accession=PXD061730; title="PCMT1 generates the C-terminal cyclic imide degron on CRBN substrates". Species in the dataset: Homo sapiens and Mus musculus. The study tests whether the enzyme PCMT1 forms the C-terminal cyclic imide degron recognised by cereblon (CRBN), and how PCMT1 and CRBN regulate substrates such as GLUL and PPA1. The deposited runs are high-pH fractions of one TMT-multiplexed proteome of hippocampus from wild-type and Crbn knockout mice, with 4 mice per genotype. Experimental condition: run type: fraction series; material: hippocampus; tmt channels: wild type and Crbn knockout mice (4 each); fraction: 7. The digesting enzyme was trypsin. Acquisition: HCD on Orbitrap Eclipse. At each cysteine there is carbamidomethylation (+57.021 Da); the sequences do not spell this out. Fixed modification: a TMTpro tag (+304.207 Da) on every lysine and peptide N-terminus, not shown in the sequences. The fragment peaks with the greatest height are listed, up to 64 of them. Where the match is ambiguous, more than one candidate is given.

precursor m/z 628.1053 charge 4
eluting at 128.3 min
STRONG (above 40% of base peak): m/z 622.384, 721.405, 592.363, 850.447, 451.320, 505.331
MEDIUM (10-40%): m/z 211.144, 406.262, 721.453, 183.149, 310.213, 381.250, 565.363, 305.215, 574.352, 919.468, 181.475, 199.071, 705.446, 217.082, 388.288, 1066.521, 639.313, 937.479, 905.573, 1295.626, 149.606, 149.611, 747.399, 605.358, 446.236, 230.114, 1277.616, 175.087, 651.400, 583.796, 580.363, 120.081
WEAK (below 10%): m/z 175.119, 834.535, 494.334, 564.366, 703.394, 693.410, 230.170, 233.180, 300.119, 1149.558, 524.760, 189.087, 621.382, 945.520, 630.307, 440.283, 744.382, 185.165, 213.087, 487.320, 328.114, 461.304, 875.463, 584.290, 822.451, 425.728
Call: TVSEESETQPLVALVGNK [0.99]
Error: -0.5 ppm
Cleavages seen: 14 of 17
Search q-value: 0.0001
Protein match: Ras-related protein Rab-28 (Rab28, Q99KL7)
Organism: Mus musculus
Order not fixed by the main ion series: T8-Q9, P10-V12
Matched peaks: 451.320 y1 +K | 565.363 y2 +N | 622.384 y3 +G | 721.453 y4 +V | 834.535 y5 +L | 905.573 y6 +A | 406.262 b1 +T | 505.331 b2 +V | 592.363 b3 +S | 721.405 b4 +E | 850.447 b5 +E | 937.479 b6 +S | 1066.521 b7 +E | 1295.626 b9 +TQ | 605.358 y3-NH3 | 487.320 b2-H2O | 574.352 b3-H2O | 703.394 b4-H2O | 919.468 b6-H2O | 1149.558 b8-H2O | 1277.616 b9-H2O | 564.366 a3 | 693.410 a4 | 822.451 a5 | 183.149 PL-CO internal | 189.087 SE-CO internal | 199.071 SE-H2O internal | 211.144 PL internal | 217.082 SE internal | 230.114 TQ internal | 310.213 PLV internal | 381.250 PLVA internal | 494.334 PLVAL internal | 305.215 whole tag